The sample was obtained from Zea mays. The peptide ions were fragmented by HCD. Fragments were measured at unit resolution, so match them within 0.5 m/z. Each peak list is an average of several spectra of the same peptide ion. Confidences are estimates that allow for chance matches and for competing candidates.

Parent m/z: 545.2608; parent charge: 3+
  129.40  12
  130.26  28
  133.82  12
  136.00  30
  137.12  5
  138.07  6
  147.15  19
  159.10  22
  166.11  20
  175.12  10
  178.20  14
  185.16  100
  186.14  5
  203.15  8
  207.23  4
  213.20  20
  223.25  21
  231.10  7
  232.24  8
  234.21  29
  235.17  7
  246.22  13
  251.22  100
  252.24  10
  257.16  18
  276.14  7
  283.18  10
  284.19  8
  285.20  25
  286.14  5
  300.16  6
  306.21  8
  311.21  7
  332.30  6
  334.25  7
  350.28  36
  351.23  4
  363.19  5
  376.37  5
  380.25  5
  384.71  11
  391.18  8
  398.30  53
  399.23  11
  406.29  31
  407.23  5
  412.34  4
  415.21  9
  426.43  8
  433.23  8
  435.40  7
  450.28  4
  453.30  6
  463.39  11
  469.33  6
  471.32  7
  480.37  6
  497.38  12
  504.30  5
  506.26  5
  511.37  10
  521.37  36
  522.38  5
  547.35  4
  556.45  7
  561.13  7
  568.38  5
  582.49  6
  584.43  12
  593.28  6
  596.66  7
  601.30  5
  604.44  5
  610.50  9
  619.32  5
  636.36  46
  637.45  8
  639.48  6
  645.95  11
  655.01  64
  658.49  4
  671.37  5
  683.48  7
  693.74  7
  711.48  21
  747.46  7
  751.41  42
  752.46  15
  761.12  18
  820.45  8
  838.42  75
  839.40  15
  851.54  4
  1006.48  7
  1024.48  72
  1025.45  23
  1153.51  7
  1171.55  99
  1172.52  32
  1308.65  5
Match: LVLHFWSDDDC[Carbamidomethyl]VK, high
Mods: carbamidomethylation on C11 | Chemical formula: C74H108N18O22S | Calculated mass: 1632.7606 Da | Explained intensity: 55% | Bonds covered: 12 of 12 | Order not shown by the fragments: none
Annotated peaks: 147.15 -> y(1) +K; 246.22 -> y(2) +V; 406.29 -> y(3) +C[Carbamidomethyl]; 521.37 -> y(4) +D; 636.36 -> y(5) +D; 751.41 -> y(6) +D; 376.37 -> y(6)^2+; 838.42 -> y(7) +S; 1024.48 -> y(8) +W; 1171.55 -> y(9) +F; 1308.65 -> y(10) +H; 655.01 -> y(10)^2+; 711.48 -> y(11)^2+ +L; 761.12 -> y(12)^2+ +V; 213.20 -> b(2) +LV; 463.39 -> b(4) +LH; 232.24 -> b(4)^2+; 610.50 -> b(5) +F; 130.26 -> y(1)-NH3; 619.32 -> y(5)-NH3; 1006.48 -> y(8)-H2O; 1153.51 -> y(9)-H2O; 645.95 -> y(10)-H2O^2+; 433.23 -> b(7)-H2O^2+; 185.16 -> a(2); 435.40 -> a(4); 582.49 -> a(5); 159.10 -> imm W; 407.23 -> y(3) iso1; 522.38 -> y(4) iso1; 637.45 -> y(5) iso1; 752.46 -> y(6) iso1; 839.40 -> y(7) iso1; 1025.45 -> y(8) iso1; 1172.52 -> y(9) iso1